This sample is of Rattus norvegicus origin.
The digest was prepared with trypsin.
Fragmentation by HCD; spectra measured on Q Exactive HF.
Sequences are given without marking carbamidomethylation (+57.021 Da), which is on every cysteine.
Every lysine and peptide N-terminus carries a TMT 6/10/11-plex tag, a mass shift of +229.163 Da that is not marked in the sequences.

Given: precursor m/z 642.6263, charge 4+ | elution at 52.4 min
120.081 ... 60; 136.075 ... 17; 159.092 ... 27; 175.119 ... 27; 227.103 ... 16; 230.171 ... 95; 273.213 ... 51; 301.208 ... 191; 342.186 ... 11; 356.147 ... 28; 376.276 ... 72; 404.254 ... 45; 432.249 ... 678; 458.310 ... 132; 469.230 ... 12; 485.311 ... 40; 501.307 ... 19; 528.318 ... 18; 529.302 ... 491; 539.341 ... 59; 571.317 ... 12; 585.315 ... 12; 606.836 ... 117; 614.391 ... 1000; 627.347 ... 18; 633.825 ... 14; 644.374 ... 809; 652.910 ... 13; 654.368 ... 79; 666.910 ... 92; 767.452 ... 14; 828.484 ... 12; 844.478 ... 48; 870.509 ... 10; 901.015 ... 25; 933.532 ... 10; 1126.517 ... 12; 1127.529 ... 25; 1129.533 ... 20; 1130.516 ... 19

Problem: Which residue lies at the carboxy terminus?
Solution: K (lysine).

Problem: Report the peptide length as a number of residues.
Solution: Peptide length = 15 residues.

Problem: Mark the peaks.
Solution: 376.276 -> y1, 539.341 -> y2, 654.368 -> y3, 767.452 -> y4, 870.509 -> y10++, 828.484 -> b5, 666.910 -> b7++, 844.478 -> b10++, 901.015 -> b11++, 356.147 -> PEE internal, 469.230 -> PEEL internal, 120.081 -> imm F, 136.075 -> imm Y, 159.092 -> imm W, 230.171 -> tag ion

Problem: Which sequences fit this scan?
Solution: EIGLWFKPEELIDYK (confident, 99%)

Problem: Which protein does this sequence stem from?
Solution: Nucleoside diphosphate kinase B (Nme2, P19804), residues 129 to 143 (other genes whose proteins hold it: 1).

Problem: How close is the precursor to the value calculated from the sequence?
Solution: With a calculated m/z of 642.6237, the error comes to +4.1 ppm.

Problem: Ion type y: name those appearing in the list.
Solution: y1, y2, y3, y4 and y10.